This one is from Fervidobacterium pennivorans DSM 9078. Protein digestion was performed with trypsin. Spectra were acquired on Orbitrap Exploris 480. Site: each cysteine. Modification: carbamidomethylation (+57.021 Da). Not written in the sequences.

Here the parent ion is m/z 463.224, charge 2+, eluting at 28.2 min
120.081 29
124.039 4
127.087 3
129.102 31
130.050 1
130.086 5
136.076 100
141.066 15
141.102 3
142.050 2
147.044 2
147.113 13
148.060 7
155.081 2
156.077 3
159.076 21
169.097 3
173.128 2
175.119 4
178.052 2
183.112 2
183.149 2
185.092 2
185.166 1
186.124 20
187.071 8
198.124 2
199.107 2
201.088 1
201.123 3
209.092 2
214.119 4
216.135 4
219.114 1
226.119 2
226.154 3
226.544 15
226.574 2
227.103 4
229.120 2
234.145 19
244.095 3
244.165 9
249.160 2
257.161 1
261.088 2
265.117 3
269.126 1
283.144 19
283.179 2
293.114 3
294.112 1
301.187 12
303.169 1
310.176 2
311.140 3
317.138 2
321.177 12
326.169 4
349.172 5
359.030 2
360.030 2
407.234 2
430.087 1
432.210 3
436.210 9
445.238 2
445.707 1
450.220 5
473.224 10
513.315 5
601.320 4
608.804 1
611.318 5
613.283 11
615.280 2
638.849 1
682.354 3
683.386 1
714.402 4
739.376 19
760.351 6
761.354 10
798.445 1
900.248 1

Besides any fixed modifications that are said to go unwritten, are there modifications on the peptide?
No, none to report.

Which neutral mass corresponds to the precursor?
That works out to 924.433 Da: (m/z − 1.00728) × 2.

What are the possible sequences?
GEGAFYGPK
ID confidence: firm

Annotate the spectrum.
120.081 imm F | 127.087 int(GP-28) | 129.102 y1-18 | 130.086 y1-17 | 136.076 imm Y | 147.113 y1 | 155.081 int(GP) | 159.076 a2 | 187.071 b2 | 219.114 int(AF) | 226.154 y2-18 | 244.095 b3 | 244.165 y2 | 283.144 int(FY-28) | 301.187 y3 | 311.140 int(FY) | 611.318 y5 | 682.354 y6 | 739.376 y7

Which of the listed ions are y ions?
y1, y2, y3, y5, y6 and y7.

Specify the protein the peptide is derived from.
Threonine--tRNA ligase (thrS, H9UC13), residues 459 to 467.